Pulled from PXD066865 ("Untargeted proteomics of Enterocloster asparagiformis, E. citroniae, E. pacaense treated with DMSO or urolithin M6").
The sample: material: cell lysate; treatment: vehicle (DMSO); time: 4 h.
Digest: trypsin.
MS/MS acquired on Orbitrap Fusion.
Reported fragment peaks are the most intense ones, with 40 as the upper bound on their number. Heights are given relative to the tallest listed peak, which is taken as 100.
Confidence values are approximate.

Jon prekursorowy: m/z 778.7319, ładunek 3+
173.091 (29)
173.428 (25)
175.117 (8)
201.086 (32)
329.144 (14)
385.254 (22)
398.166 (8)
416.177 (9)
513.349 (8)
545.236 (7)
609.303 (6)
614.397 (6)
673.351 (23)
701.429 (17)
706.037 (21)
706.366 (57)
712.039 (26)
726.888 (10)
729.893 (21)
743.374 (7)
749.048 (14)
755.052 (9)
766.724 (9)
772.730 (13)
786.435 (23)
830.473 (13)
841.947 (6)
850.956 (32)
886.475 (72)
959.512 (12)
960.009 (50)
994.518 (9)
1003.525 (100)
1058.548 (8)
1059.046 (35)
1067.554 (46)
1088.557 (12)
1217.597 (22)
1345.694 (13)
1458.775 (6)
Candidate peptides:
- AEQSFAELLKEEEESTKPIR, probability 0.99
Theoretical neutral mass: 2333.1751 Da
Precursor mass error: -0.5 ppm
Share of listed intensity explained: 83%
Cleavages seen: 18 of 19
Precursor neutral mass: 2333.174 Da
Interpreted peaks: 1003.525 = y(17)(2+), 886.475 = y(15)(2+), 960.009 = y(16)(2+), 1067.554 = y(18)(2+), 1059.046 = y(18)-NH3(2+), 850.956 = y(14)(2+), 201.086 = b(2), 173.091 = a(2), 712.039 = y(18)(3+), 673.351 = y(11)(2+), 786.435 = y(13)(2+), 385.254 = y(3), 1217.597 = y(10), 729.893 = y(12)(2+), 701.429 = y(6), 329.144 = b(3), 830.473 = y(7), 1345.694 = y(11), 772.730 = prec-H2O(3+), 959.512 = y(8), 1088.557 = y(9), 416.177 = b(4), 994.518 = y(17)-H2O(2+), 755.052 = y(19)(3+), 513.349 = y(4), 1058.548 = y(18)-H2O(2+), 175.117 = y(1), 398.166 = b(4)-H2O, 545.236 = b(5)-H2O, 841.947 = y(14)-H2O(2+), 1458.775 = y(12), 614.397 = y(5), 609.303 = y(10)(2+)